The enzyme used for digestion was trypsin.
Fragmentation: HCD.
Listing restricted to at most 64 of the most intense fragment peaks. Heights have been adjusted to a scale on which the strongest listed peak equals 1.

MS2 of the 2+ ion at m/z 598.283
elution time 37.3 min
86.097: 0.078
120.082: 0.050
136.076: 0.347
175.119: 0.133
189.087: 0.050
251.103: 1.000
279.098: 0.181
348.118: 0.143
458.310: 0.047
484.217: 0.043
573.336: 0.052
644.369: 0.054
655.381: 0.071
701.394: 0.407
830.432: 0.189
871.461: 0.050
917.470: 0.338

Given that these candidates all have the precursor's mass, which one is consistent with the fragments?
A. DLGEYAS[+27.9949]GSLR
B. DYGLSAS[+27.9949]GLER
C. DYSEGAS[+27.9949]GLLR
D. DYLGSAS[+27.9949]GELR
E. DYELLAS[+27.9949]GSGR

Best fit: C

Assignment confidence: high
Ions assigned:
86.097	immonium L/I
136.076	immonium Y
175.119	y1
251.103	a2
279.098	b2
348.118	b3-H2O
458.310	y4
573.336	y5
644.369	y6
701.394	y7
830.432	y8
917.470	y9